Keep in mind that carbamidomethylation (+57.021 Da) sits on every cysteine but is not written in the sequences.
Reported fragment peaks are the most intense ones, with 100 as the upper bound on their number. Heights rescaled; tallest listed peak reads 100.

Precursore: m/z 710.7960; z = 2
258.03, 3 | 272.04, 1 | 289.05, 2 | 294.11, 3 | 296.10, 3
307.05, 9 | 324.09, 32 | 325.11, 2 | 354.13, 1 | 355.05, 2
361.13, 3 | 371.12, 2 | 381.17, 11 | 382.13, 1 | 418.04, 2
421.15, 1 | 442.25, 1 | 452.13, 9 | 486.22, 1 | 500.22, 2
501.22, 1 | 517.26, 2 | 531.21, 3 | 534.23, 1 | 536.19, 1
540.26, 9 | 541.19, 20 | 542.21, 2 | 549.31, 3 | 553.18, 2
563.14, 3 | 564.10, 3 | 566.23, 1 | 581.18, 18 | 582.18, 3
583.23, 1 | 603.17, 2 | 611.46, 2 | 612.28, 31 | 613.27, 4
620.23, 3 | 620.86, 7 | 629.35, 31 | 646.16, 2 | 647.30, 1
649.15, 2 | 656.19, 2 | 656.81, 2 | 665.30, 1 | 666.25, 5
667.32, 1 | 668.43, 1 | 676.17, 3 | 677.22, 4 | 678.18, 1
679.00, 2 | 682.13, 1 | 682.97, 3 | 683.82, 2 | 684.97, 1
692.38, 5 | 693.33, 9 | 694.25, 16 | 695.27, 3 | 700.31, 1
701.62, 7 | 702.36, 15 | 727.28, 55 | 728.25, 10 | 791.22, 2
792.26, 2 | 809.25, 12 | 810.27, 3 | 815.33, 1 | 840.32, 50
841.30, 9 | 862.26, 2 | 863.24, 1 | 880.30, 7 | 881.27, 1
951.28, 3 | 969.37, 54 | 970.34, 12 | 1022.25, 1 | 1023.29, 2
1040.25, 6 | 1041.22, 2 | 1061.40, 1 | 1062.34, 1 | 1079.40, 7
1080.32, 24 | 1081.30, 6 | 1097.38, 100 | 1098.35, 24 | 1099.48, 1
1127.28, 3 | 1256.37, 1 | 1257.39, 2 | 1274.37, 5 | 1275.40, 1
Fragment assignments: 294.11 -> y2; 381.17 -> y3; 541.19 -> y4; 612.28 -> y5; 727.28 -> y6; 840.32 -> y7; 969.37 -> y8; 1097.38 -> y9; 549.31 -> y9^2; 629.35 -> y10^2; 324.09 -> b2; 452.13 -> b3; 581.18 -> b4; 694.25 -> b5; 809.25 -> b6; 880.30 -> b7; 1040.25 -> b8; 1127.28 -> b9; 1274.37 -> b10; 1079.40 -> y9-18; 540.26 -> y9-18^2; 563.14 -> b4-18; 564.10 -> b4-17; 676.17 -> b5-18; 677.22 -> b5-17; 296.10 -> a2; 553.18 -> a4; 666.25 -> a5; 307.05 -> b2-17 or y5^2; 382.13 -> y3 13C; 542.21 -> y4 13C; 582.18 -> b4 13C; 613.27 -> y5 13C; 678.18 -> b5-17 13C; 695.27 -> b5 13C; 728.25 -> y6 13C; 810.27 -> b6 13C; 841.30 -> y7 13C; 881.27 -> b7 13C; 970.34 -> y8 13C; 1041.22 -> b8 13C; 1098.35 -> y9 13C; 1275.40 -> b10 13C
Peptide call: YCQELDACSFK
Confidence in the match: very high
Alternatives: none found
Mods: only the fixed ones | Molecular formula: C60H89N15O21S2 | Theoretical neutral mass: 1419.5799 Da | Cleavages seen: 10 of 10 | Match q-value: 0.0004

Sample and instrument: Sample details: run type: standard; material: synthetic tryptic peptide pool. Tandem mass spectra were obtained on Orbitrap Fusion ETD by means of CID fragmentation. MS2 resolution: low (0.5 m/z tolerance). The peptides are synthetic standards.